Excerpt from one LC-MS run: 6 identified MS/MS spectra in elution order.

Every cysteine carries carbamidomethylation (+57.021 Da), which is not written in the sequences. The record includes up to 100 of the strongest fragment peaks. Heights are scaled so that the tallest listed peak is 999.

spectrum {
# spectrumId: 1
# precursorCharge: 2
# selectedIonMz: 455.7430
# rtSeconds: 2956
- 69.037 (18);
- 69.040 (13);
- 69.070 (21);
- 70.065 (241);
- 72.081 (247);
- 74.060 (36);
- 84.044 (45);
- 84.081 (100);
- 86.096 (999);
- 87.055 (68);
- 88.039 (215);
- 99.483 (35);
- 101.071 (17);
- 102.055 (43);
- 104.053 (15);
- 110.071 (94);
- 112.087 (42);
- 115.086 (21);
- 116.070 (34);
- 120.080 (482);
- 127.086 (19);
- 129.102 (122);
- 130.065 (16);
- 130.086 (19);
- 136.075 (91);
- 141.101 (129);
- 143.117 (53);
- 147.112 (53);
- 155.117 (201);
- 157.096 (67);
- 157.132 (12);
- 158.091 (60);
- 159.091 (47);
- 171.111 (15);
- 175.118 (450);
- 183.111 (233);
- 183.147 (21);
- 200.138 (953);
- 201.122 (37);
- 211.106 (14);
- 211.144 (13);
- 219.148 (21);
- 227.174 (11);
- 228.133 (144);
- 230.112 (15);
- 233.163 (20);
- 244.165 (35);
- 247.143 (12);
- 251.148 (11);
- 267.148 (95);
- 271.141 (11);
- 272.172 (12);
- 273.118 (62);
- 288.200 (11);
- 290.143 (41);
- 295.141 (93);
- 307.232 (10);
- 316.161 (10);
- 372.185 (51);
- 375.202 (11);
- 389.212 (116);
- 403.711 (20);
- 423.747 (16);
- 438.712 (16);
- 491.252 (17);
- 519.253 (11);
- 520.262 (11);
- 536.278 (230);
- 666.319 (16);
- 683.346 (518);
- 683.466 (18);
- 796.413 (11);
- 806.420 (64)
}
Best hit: NIFFVDR
Confidence in the match: 99%
Could also be: none
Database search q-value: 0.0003; Protein: S5 DRBM domain-containing protein (PHATRDRAFT_42848, B7FPS3); Organism: Phaeodactylum tricornutum
Matched peaks: immonium V 72.081; immonium L/I 86.096; a1 87.055; immonium D 88.039; immonium R-NH3 112.087; immonium F 120.080; y1-NH3 158.091; y1 175.118; a2 200.138; b2-NH3 211.106; FV-CO internal 219.148; b2 228.133; FV internal 247.143; FF-CO internal 267.148; y2-NH3 273.118; y2 290.143; FF internal 295.141; y3-NH3 372.185; b3 375.202; y3 389.212; y4-NH3 519.253; y4 536.278; y5-NH3 666.319; y5 683.346

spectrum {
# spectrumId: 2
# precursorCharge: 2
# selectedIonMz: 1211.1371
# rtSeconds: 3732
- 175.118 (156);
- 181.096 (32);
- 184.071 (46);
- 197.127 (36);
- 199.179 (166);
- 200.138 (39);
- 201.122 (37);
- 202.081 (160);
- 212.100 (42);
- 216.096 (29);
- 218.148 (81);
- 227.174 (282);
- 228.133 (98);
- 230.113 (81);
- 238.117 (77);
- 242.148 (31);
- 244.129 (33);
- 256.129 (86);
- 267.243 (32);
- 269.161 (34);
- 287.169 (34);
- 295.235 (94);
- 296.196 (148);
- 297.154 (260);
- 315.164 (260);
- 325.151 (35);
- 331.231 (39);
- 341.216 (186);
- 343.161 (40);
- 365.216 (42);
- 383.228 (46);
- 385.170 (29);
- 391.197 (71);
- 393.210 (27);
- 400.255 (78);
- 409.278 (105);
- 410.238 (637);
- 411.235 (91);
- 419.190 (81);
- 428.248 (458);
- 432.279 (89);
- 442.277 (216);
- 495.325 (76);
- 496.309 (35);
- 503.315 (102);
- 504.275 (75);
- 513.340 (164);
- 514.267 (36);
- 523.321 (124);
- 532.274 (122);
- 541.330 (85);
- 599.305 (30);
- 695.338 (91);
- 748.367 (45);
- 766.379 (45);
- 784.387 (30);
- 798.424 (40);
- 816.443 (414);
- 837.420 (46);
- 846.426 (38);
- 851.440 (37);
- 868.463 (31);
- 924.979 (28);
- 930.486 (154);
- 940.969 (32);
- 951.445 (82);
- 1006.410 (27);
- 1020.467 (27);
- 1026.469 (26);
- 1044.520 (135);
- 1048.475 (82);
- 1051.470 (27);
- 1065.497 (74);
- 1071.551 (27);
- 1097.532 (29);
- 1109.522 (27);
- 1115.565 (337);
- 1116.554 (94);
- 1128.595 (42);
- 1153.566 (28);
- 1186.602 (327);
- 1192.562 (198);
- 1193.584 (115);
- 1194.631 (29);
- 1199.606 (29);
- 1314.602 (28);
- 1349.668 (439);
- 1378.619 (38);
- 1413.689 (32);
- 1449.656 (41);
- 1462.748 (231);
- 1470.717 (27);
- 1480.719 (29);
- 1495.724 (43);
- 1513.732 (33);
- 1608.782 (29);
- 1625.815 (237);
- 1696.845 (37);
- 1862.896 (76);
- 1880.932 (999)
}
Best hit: LINSLPSAYLYAANNPSEATIAK
Confidence in the match: 99%
Could also be: none
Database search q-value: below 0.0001; Protein: magnesium chelatase (CHLH, B5Y3F4); Organism: Phaeodactylum tricornutum
Matched peaks: NS-H2O internal 184.071; a2 199.179; y2-H2O 200.138; y2-NH3 201.122; NS internal 202.081; NP internal 212.100; y2 218.148; b2 227.174; IN internal 228.133; PSA-H2O internal 238.117; PSA internal 256.129; INS-H2O internal 297.154; INS internal 315.164; y3 331.231; b3 341.216; PSEA internal 385.170; a4 400.255; b4-H2O 410.238; PSAY internal 419.190; b4 428.248; y4 432.279; y5 503.315; a5 513.340; b5-H2O 523.321; PSAYL internal 532.274; b5 541.330; PSEATI internal 599.305; PSAYLY internal 695.338; y8-H2O 798.424; y8 816.443; y9 930.486; y18²⁺ 940.969; y10 1044.520; y11 1115.565; y12 1186.602; y13 1349.668; y14 1462.748; y15-NH3 1608.782; y15 1625.815; y16 1696.845; y18 1880.932

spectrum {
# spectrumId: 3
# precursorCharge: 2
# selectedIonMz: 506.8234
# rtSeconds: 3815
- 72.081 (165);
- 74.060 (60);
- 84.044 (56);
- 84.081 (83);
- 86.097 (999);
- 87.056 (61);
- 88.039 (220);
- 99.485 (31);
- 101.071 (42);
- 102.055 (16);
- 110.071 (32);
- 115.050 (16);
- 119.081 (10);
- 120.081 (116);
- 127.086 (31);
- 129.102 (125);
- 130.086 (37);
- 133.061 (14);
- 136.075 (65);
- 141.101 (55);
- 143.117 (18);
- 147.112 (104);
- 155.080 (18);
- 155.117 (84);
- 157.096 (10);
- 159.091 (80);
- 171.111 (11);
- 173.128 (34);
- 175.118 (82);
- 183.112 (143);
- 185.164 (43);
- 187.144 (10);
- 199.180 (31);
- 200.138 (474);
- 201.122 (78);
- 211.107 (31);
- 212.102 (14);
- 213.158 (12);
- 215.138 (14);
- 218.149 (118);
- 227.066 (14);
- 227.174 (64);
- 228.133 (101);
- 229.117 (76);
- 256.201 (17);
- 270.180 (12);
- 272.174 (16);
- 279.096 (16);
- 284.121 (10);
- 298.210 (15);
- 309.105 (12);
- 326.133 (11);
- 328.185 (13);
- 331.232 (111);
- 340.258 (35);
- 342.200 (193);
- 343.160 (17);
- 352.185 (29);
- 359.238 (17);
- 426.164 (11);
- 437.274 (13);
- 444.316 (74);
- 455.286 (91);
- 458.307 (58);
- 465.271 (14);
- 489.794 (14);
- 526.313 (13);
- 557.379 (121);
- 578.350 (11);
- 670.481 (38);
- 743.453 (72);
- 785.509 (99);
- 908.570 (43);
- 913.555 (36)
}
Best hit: NLDLLILAK
Confidence in the match: 99%
Could also be: none
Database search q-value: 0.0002; Protein: Fumarate reductase flavoprotein (PHATRDRAFT_51720, B7FVF5); Organism: Phaeodactylum tricornutum
Matched peaks: immonium K-NH3 84.081; immonium L/I 86.097; a1 87.056; immonium D 88.039; y1-H2O 129.102; y1-NH3 130.086; y1 147.112; LL-CO internal 199.180; a2 200.138; y2-NH3 201.122; b2-NH3 211.107; y2 218.149; LL internal 227.174; b2 228.133; LD internal 229.117; ILA internal 298.210; b3-NH3 326.133; y3 331.232; LLI internal 340.258; LDL internal 342.200; b3 343.160; y4 444.316; LDLL internal 455.286; y6 670.481; y7 785.509

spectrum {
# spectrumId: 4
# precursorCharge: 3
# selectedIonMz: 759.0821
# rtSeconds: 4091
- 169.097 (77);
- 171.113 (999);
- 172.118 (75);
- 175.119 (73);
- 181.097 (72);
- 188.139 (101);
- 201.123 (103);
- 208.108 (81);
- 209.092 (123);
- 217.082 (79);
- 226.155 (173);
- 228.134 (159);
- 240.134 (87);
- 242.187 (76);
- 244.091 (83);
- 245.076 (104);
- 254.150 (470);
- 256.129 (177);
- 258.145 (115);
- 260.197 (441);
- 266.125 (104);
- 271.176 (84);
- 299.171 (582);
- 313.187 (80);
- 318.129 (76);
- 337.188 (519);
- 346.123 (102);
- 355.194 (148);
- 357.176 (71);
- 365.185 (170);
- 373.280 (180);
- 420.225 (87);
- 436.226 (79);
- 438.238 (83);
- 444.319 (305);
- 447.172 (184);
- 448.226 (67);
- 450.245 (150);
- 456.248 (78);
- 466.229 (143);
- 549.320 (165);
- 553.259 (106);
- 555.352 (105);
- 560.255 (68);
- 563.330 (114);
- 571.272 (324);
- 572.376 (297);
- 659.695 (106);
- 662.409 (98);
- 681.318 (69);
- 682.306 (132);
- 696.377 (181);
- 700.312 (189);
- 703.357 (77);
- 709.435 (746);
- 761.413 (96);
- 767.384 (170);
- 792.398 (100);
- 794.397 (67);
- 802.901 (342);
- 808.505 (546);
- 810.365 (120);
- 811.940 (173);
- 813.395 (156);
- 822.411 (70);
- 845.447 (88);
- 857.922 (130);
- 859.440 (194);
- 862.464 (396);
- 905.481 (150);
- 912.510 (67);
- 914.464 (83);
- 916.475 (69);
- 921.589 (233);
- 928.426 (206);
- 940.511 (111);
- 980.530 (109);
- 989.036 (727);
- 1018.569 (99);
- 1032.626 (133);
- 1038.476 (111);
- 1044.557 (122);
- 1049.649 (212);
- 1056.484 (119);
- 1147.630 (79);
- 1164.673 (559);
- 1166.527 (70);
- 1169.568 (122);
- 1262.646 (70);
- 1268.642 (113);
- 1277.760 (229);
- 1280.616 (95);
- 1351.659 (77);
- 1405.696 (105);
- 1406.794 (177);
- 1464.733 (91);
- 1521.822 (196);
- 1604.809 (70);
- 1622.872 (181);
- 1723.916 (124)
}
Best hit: AVQPGVTTDEIDQIVHQAILK
Confidence in the match: 99%
Could also be: none
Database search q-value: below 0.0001; Protein: Uncharacterized protein (PTTT1_LOCUS30059, A0A8J9S7S2); Organism: Phaeodactylum tricornutum
Matched peaks: b2 171.113; b2 M+1 172.118; VT internal 201.123; TD internal 217.082; VQ internal 228.134; GVT-H2O internal 240.134; y2-H2O 242.187; DQ internal 244.091; DE internal 245.076; PGV internal 254.150; GVT internal 258.145; y2 260.197; HQ internal 266.125; a3 271.176; b3 299.171; QAI internal 313.187; TTD internal 318.129; TDE internal 346.123; IDQ internal 357.176; y3 373.280; y4 444.319; TTDE internal 447.172; HQAI internal 450.245; DQIV internal 456.248; y5-NH3 555.352; PGVTTD internal 571.272; y5 572.376; y18³⁺ 659.695; y6 709.435; y13²⁺ 761.413; y7 808.505; y14²⁺ 811.940; y15²⁺ 862.464; y8 921.589; y17²⁺ 940.511; y18-NH3²⁺ 980.530; y18²⁺ 989.036; y9-NH3 1032.626; y19-NH3²⁺ 1044.557; y9 1049.649; y10 1164.673; y11 1277.760; y12 1406.794; y13 1521.822; y14 1622.872; y15 1723.916

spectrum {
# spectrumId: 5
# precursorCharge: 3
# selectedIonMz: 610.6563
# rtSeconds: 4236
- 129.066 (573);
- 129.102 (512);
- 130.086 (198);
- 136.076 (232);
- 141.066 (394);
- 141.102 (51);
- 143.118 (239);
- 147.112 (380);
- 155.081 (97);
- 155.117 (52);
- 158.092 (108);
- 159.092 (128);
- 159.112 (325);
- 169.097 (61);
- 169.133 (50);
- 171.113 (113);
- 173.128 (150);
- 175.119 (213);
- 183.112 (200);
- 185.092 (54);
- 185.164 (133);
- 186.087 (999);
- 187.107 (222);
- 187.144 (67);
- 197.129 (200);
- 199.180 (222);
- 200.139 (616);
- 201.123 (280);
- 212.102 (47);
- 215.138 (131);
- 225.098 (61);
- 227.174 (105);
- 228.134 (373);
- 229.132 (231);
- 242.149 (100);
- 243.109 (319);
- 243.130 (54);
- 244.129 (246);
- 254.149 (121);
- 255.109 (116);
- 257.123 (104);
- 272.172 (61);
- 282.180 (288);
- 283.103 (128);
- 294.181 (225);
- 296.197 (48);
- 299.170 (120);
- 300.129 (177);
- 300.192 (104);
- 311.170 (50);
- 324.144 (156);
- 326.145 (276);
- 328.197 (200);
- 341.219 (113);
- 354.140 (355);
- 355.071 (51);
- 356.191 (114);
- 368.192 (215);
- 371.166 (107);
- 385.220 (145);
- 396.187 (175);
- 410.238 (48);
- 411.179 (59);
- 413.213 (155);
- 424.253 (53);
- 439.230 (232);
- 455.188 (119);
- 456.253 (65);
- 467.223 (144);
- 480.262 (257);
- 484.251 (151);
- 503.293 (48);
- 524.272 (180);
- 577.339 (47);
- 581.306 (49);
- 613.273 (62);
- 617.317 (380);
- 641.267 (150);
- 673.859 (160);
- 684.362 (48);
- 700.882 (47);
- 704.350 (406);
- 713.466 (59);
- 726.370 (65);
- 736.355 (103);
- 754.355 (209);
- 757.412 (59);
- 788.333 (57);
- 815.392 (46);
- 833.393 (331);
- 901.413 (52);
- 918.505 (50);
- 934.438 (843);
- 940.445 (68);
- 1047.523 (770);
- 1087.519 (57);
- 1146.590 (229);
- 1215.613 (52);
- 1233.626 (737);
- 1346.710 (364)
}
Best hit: AGGANIISVLTESHWFK
Confidence in the match: 99%
Could also be: none
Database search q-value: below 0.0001; Protein: indole-3-glycerol-phosphate synthase (PTTT1_LOCUS55179, A0A8J9X7X3); Organism: Phaeodactylum tricornutum
Matched peaks: b2 129.066; y1-H2O 129.102; y1-NH3 130.086; y1 147.112; a3 158.092; immonium W 159.092; SV-CO internal 159.112; SV-H2O internal 169.097; IS-CO internal 173.128; IS-H2O internal 183.112; b3 186.087; SV internal 187.107; LT-CO internal 187.144; LT-H2O internal 197.129; II-CO internal 199.180; NI-CO internal 200.139; IS internal 201.123; LT internal 215.138; SH internal 225.098; II internal 227.174; NI internal 228.134; GAN internal 243.109; b4 257.123; ISV-H2O internal 282.180; y2 294.181; ANI internal 299.170; GGAN internal 300.129; ISV internal 300.192; HW internal 324.144; NII internal 341.219; b5-NH3 354.140; GANI internal 356.191; b5 371.166; SHW internal 411.179; TESH internal 455.188; a6 456.253; b6-NH3 467.223; y3 480.262; b6 484.251; y8²⁺ 524.272; y4 617.317; y11²⁺ 673.859; b8 684.362; y5 704.350; y6-H2O 815.392; y6 833.393; y7 934.438; y8 1047.523; y9 1146.590; y10-H2O 1215.613; y10 1233.626; y11 1346.710

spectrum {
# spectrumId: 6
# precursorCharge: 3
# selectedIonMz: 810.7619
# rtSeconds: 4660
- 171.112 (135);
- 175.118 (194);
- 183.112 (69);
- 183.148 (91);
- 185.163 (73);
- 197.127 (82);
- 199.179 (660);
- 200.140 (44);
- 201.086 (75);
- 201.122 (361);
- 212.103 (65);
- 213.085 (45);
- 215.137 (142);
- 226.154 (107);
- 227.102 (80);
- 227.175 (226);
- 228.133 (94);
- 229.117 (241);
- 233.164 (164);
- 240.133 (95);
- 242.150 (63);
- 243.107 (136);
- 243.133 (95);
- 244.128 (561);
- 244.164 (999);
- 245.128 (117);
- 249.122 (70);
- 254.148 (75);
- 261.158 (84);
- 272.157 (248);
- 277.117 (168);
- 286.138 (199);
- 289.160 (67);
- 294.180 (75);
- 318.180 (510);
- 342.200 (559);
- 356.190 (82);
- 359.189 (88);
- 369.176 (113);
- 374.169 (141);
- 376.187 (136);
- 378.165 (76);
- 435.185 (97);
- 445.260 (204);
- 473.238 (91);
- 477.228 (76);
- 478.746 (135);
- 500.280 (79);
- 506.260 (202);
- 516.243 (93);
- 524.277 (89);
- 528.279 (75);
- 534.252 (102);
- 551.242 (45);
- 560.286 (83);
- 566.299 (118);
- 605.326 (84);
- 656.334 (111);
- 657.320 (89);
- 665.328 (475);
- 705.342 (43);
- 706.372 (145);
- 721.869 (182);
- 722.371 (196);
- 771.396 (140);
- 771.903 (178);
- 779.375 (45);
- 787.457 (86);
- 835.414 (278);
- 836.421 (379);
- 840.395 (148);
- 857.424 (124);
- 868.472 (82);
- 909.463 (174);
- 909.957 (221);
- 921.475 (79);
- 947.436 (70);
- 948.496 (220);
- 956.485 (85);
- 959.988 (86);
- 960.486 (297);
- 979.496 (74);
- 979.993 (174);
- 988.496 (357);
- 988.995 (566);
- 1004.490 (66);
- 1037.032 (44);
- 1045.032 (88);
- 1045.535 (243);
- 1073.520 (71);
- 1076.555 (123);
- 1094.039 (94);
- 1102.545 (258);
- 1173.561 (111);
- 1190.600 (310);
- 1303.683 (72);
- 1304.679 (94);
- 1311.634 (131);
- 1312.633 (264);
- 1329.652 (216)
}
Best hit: LIDLGTFEVIPFEVPAEDRNR
Confidence in the match: 99%
Could also be: none
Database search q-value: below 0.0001; Protein: GLNA, glutamine synthase (GLNA, B7G6Q6); Organism: Phaeodactylum tricornutum
Matched peaks: y1 175.118; a2 199.179; b2 227.175; LGT-H2O internal 254.148; LGT internal 272.157; DLG internal 286.138; y2 289.160; b3 342.200; PFE internal 374.169; FEV internal 376.187; TFE internal 378.165; GTFE internal 435.185; y3 445.260; PFEV internal 473.238; TFEV internal 477.228; y8²⁺ 478.746; y4 560.286; y11²⁺ 665.328; y12²⁺ 721.869; y12²⁺ M+1 722.371; y13²⁺ 771.396; y13²⁺ M+1 771.903; y7-NH3 840.395; y7 857.424; y15²⁺ 909.463; y15²⁺ M+1 909.957; y8 956.485; y16²⁺ 959.988; y17-H2O²⁺ 979.496; y17²⁺ 988.496; y17²⁺ M+1 988.995; y18²⁺ 1045.032; y19-NH3²⁺ 1094.039; y19²⁺ 1102.545; y11-H2O 1311.634; y11-NH3 1312.633; y11 1329.652

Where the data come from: The specimen is from Phaeodactylum tricornutum. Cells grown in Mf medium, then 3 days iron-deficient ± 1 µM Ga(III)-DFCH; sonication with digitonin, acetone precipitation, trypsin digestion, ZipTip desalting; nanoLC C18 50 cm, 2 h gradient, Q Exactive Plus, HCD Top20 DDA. Experimental condition: material: cells. Peptides were produced with trypsin as the protease. Mass spectrometer used: Q Exactive Plus.